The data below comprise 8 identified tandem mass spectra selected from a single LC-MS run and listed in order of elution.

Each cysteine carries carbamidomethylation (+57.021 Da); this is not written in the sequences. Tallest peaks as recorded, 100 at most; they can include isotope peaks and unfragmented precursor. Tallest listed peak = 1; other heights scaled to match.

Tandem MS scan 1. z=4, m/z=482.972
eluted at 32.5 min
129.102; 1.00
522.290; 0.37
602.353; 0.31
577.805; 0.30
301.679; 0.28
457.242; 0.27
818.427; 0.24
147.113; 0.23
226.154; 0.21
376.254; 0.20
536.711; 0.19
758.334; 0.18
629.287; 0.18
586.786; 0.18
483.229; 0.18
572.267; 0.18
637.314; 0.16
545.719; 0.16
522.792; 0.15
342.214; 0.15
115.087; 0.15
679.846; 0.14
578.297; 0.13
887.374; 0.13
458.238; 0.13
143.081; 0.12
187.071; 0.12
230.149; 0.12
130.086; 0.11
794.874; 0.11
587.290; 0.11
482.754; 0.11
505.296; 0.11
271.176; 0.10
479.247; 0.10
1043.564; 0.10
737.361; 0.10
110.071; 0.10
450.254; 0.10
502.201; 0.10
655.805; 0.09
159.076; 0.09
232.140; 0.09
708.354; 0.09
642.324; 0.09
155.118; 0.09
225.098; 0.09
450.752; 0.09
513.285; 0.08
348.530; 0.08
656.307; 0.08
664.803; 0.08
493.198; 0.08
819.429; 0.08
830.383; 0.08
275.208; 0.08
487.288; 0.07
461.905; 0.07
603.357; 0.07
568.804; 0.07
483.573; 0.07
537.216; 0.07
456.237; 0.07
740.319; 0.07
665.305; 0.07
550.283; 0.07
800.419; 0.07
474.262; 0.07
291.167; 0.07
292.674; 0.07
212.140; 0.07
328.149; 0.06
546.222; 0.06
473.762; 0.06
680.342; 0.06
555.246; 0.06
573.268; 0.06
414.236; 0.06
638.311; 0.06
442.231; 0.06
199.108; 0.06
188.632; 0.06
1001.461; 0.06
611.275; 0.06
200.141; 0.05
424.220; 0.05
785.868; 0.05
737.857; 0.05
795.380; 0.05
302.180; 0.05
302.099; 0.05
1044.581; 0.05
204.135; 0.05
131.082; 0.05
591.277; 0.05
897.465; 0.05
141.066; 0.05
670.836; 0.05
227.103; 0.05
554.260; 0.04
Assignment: SHHSHSSSSSSLASASTSGK (probable)
Theoretical neutral mass: 1927.8620 Da
Assigned peaks: y1-H2O 129.102 | y1 147.113 | y7 637.314 | b11-H2O²⁺ 545.719 | y1-NH3 130.086 | y5 479.247 | imm H 110.071 | b10-H2O²⁺ 502.201 | y8 708.354 | b2 225.098 | y6 550.283 | y3 291.167 | b11-H2O²⁺ M+1 546.222 | y7 M+1 638.311 | y2 204.135

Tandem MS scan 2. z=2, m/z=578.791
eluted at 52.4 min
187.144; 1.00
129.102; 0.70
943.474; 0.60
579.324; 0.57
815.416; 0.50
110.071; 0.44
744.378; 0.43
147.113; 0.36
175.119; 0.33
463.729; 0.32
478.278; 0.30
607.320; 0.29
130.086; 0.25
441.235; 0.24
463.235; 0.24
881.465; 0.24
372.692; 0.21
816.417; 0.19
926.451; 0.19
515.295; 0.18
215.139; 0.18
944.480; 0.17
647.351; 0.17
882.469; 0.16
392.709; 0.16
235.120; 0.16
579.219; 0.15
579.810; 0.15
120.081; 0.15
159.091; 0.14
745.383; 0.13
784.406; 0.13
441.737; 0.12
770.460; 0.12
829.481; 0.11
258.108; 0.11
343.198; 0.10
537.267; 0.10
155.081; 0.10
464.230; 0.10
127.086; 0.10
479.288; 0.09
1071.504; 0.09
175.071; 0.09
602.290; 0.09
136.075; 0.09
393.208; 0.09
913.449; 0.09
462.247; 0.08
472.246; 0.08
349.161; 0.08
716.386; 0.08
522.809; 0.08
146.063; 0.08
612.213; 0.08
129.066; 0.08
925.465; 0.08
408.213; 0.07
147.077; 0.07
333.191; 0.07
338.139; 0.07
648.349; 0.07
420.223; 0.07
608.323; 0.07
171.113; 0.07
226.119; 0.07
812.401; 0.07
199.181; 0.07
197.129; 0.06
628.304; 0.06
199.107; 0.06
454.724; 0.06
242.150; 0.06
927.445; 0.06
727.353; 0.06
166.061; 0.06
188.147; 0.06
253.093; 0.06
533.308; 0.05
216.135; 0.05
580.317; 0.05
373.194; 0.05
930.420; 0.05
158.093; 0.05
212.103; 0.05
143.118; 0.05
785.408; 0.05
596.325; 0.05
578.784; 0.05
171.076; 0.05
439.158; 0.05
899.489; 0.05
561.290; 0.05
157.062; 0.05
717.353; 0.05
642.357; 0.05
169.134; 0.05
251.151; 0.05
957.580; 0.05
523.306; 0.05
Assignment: SSTPHNISWK (confident)
Theoretical neutral mass: 1155.5673 Da
Assigned peaks: y1-H2O 129.102 | imm H 110.071 | y1 147.113 | y1-NH3 130.086 | y7²⁺ 441.235 | y7 881.465 | y4-H2O 515.295 | y5 647.351 | y7 M+1 882.469 | y6²⁺ 392.709 | imm W 159.091 | y6 784.406 | y7²⁺ M+1 441.737 | b3-H2O 258.108 | b2 175.071 | y6²⁺ M+1 393.208 | int. PHNI 462.247 | int. PHN 349.161 | a2 147.077 | y2 333.191 | y5 M+1 648.349 | y3 420.223 | y4 533.308 | y6 M+1 785.408 | b2-H2O 157.062

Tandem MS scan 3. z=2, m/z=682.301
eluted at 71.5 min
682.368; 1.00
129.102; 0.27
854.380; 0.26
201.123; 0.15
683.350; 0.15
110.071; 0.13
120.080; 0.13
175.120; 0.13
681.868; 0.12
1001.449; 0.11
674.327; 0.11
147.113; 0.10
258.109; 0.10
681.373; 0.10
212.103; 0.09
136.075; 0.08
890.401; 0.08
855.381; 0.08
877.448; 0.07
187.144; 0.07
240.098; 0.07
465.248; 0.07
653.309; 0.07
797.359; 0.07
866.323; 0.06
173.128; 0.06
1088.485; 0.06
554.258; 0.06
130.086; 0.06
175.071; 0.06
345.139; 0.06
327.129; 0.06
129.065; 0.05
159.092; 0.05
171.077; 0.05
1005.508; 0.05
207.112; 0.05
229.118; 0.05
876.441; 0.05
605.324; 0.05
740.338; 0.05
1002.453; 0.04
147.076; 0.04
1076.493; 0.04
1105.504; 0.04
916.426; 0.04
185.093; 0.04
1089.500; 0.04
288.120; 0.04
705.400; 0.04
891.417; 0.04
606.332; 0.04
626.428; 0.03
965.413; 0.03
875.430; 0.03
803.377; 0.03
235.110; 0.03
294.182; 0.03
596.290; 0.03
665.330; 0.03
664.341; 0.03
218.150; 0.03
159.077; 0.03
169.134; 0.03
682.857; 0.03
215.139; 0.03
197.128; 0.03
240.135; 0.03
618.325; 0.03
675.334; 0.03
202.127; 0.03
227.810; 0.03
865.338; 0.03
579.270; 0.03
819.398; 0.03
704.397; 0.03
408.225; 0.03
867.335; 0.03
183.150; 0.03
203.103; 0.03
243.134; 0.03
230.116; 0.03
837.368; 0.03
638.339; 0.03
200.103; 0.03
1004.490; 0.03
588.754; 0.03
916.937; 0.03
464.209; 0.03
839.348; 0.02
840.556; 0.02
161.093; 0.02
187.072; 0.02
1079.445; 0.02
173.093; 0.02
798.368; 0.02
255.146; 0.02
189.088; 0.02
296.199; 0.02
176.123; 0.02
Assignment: TGEWSEPICER (probable)
Theoretical neutral mass: 1362.5874 Da
Assigned peaks: y1 175.120 | y5 674.327 | y7 890.401 | imm W 159.092 | y8 1076.493 | b3 288.120 | y6 803.377 | b2 159.077 | y5 M+1 675.334 | y1 M+1 176.123

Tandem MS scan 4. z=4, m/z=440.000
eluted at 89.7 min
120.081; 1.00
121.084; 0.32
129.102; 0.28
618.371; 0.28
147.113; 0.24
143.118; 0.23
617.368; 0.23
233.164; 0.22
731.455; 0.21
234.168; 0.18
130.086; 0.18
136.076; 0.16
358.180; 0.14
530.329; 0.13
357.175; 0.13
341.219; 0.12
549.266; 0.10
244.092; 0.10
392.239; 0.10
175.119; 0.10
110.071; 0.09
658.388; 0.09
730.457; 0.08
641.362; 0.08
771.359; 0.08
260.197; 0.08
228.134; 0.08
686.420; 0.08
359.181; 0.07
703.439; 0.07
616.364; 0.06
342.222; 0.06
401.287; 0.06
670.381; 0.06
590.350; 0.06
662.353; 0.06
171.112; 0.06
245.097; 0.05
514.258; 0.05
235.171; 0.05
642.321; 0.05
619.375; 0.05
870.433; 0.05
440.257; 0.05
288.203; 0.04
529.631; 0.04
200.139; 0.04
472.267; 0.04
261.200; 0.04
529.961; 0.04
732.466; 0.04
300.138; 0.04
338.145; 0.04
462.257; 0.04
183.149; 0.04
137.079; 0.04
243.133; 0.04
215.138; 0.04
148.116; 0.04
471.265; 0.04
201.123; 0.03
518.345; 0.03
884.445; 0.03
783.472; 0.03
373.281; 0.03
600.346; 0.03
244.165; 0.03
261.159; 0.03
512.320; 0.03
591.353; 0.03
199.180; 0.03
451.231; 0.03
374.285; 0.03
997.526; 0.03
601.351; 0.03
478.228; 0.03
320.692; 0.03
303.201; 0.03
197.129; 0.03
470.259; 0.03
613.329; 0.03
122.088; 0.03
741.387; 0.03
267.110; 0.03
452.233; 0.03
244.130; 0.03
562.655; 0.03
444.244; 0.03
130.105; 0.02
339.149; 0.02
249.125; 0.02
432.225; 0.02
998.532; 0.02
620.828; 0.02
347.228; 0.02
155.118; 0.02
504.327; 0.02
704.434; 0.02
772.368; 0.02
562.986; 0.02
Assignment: AVDRLEQELLKDTVK (confident)
Theoretical neutral mass: 1755.9731 Da
Assigned peaks: y1-H2O 129.102 | y1 147.113 | a2 143.118 | y1-NH3 130.086 | y11²⁺ 658.388 | y6-NH3 686.420 | y6 703.439 | y5 590.350 | b2 171.112 | y13³⁺ 529.631 | y13³⁺ M+1 529.961 | y4 462.257 | y1 M+1 148.116 | y5 M+1 591.353 | y14³⁺ 562.655 | y4-H2O 444.244 | y1-H2O M+1 130.105 | y3 347.228 | y14³⁺ M+1 562.986

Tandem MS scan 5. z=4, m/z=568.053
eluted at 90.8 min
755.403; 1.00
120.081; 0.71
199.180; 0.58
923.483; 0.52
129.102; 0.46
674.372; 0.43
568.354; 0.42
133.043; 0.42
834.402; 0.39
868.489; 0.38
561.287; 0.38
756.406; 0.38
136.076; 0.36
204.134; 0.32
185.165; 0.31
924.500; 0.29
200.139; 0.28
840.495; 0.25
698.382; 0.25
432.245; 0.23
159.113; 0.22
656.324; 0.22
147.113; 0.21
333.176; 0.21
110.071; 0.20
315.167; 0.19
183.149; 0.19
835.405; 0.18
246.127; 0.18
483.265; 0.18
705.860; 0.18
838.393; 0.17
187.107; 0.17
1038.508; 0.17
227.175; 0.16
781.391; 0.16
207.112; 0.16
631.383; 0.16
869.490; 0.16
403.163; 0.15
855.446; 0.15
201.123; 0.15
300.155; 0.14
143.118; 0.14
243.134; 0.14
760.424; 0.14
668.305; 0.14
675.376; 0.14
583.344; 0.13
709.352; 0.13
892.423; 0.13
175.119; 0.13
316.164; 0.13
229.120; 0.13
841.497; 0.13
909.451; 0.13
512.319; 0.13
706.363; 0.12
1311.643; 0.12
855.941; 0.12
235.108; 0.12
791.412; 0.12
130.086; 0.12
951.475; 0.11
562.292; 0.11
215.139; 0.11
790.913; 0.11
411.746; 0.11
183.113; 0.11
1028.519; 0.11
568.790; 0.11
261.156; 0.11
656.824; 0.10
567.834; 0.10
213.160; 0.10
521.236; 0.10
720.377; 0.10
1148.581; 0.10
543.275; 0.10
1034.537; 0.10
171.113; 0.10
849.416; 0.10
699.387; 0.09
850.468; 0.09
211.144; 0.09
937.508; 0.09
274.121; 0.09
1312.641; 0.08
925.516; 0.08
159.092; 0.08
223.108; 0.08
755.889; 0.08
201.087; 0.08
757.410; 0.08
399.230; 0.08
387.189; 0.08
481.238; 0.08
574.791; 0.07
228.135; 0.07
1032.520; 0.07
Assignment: LIFSVEAVVYNGKEHGHLEK (confident)
Theoretical neutral mass: 2268.1903 Da
Assigned peaks: imm F 120.081 | a2 199.180 | y1-H2O 129.102 | imm Y 136.076 | y11²⁺ 656.324 | y1 147.113 | imm H 110.071 | int. GKE 315.167 | y12²⁺ 705.860 | b2 227.175 | int. VEA 300.155 | b7 760.424 | y12²⁺ M+1 706.363 | y11 1311.643 | y14²⁺ M+1 791.412 | y1-NH3 130.086 | y14²⁺ 790.913 | y11²⁺ M+1 656.824 | y6 720.377 | y10 1148.581 | y9 1034.537 | y7 849.416 | y11 M+1 1312.641 | int. SVEA 387.189 | y10²⁺ 574.791
Likely co-fragmented peptide: NLQLFMENK/2 at m/z 568.79, with b2 228.135 | y2 261.156 | y4 521.236 | y5 668.305 | y6 781.391 | y7 909.451

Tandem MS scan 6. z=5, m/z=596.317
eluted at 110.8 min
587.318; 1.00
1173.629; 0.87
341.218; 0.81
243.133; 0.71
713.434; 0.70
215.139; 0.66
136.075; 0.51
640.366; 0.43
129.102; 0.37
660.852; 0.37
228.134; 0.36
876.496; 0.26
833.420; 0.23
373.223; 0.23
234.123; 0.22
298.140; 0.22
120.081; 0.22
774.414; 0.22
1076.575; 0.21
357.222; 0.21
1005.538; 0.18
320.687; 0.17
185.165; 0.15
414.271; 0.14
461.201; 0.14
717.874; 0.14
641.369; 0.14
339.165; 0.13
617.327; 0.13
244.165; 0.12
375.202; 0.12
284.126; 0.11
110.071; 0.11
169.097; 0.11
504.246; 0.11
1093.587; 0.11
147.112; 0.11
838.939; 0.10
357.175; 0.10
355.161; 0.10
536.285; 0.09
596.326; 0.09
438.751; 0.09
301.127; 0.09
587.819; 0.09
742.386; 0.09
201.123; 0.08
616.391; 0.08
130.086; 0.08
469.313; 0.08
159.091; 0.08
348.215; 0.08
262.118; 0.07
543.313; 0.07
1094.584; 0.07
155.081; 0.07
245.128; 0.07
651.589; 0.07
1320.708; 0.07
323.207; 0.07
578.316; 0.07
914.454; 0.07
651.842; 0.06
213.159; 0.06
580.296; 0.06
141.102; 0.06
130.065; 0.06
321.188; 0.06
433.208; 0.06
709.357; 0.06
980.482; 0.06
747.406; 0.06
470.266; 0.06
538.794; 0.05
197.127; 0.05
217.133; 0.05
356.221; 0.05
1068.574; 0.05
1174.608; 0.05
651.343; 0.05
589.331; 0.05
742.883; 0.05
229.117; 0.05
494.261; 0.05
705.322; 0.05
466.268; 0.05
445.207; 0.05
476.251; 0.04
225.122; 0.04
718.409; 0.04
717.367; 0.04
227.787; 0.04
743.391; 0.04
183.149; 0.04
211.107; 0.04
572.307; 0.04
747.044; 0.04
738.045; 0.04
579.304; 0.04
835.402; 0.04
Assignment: LVYHDLFRDPLNWSKPGEAVPEGPLK (probable)
Theoretical neutral mass: 2976.5498 Da
Assigned peaks: imm Y 136.075 | y6 640.366 | y1-H2O 129.102 | imm F 120.081 | y6²⁺ 320.687 | a2 185.165 | y4 414.271 | y6 M+1 641.369 | imm H 110.071 | y11 1093.587 | y1 147.112 | b12²⁺ 742.386 | y1-NH3 130.086 | imm W 159.091 | y5 543.313 | y11 M+1 1094.584 | b2 213.159 | b9²⁺ 580.296 | y6²⁺ M+1 321.188 | y9²⁺ 470.266 | b12²⁺ M+1 742.883 | b12²⁺ M+2 743.391 | b19³⁺ 747.044

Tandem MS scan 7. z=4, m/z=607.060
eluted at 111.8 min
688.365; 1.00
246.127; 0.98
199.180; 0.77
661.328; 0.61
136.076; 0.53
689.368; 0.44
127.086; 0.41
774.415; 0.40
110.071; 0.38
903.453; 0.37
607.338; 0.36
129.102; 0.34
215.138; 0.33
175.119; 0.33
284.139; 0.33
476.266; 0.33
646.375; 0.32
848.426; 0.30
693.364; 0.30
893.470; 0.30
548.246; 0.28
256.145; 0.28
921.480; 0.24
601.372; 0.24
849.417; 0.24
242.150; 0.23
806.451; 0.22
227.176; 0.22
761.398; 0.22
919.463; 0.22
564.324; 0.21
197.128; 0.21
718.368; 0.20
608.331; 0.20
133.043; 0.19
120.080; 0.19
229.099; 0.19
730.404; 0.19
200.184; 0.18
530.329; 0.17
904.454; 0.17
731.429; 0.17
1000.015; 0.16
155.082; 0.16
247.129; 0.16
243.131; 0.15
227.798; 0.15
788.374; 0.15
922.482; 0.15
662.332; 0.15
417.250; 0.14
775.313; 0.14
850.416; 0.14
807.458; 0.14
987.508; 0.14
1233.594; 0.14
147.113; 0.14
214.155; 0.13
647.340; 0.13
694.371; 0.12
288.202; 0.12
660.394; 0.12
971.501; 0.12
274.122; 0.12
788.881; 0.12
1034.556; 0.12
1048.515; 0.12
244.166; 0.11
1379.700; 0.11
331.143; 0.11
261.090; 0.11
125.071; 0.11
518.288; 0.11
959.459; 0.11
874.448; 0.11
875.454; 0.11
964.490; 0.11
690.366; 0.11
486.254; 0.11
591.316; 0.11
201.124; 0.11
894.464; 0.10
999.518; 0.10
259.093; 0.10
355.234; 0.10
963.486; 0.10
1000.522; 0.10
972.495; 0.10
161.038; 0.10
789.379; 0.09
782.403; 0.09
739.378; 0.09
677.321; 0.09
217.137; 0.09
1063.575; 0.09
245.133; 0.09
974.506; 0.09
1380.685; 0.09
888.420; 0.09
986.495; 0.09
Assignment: CLGPPSAHLLSEELDLEFNKR (confident)
Theoretical neutral mass: 2424.2107 Da
Assigned peaks: a2 246.127 | imm H 110.071 | y1 175.119 | y5 693.364 | y7 921.480 | y6 806.451 | y4 564.324 | a1 133.043 | imm F 120.080 | y17²⁺ M+1 1000.015 | a2 M+1 247.129 | y7 M+1 922.482 | y3 417.250 | y6 M+1 807.458 | y5 M+1 694.371 | b2 274.122 | y8 1034.556 | b3 331.143 | y17²⁺ 999.518 | y17²⁺ M+2 1000.522
Likely co-fragmented peptide: RFDEILEASDGIMVAR/3 at m/z 607.98, with y4 476.266 | b4 548.246 | b5 661.328 | y7 761.398 | b6 774.415 | y8 848.426 | b7 903.453 | y9 919.463 | y10 1048.515

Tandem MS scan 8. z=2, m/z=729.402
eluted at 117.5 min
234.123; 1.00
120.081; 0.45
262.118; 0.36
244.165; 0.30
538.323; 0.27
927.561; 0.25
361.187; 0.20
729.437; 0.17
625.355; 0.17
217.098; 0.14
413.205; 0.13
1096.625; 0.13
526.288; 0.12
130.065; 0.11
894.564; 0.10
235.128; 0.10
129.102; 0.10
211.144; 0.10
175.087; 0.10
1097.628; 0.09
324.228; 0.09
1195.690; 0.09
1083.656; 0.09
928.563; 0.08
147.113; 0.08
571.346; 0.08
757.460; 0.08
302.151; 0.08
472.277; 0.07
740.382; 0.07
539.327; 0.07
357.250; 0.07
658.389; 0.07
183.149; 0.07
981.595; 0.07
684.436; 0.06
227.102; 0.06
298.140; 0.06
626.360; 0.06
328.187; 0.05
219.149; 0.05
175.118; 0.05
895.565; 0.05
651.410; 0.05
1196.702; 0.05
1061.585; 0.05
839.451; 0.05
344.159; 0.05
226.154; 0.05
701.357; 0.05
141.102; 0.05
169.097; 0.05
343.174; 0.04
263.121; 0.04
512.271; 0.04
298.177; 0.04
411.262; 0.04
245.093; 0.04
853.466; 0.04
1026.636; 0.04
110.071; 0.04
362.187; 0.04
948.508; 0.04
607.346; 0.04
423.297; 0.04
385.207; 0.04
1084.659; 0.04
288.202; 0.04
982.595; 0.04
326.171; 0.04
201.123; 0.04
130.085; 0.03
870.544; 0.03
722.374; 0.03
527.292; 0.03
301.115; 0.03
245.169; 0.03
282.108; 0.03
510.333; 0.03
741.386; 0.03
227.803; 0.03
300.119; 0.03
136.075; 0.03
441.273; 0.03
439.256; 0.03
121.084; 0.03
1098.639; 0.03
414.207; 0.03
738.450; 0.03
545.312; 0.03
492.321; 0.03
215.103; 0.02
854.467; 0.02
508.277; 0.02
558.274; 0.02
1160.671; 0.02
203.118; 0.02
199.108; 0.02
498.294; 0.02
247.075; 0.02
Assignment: NFVDSPIIVDIPK with an M+1 precursor (probable)
Theoretical neutral mass: 1455.7973 Da
Assigned peaks: a2 234.123 | imm F 120.081 | b2 262.118 | y2 244.165 | int. PIIVD 538.323 | b3 361.187 | int. DSPI 413.205 | y10 1096.625 | y8 894.564 | a2 M+1 235.128 | y1-H2O 129.102 | int. PI 211.144 | y10 M+1 1097.628 | int. PII 324.228 | y11 1195.690 | y1 147.113 | y5 571.346 | y4 472.277 | int. PIIVD M+1 539.327 | y3 357.250 | int. PI-CO 183.149 | y9 981.595 | y6 684.436 | int. IVD 328.187 | y8 M+1 895.565 | int. PIIVDI 651.410 | y11 M+1 1196.702 | b3-NH3 344.159 | y2-H2O 226.154 | b3-H2O 343.174 | b2 M+1 263.121 | int. SPI 298.177 | int. SPII 411.262 | b2-NH3 245.093 | b3 M+1 362.187 | int. PIIV 423.297 | y9 M+1 982.595 | int. DIP 326.171 | y1-NH3 130.085 | y2 M+1 245.169 | int. DSP-H2O 282.108 | int. DSP 300.119 | int. IIVD 441.273 | imm F M+1 121.084 | y10 M+2 1098.639 | int. DSPI M+1 414.207 | int. VD 215.103

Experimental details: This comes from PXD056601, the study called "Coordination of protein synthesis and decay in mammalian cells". Source organism: Mus musculus. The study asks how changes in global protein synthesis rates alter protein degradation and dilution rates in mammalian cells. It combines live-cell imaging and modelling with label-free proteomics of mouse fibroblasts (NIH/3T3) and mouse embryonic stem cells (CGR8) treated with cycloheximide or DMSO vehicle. Peptides were produced with trypsin as the protease. Mass spectrometer Orbitrap Exploris 480, fragmentation HCD.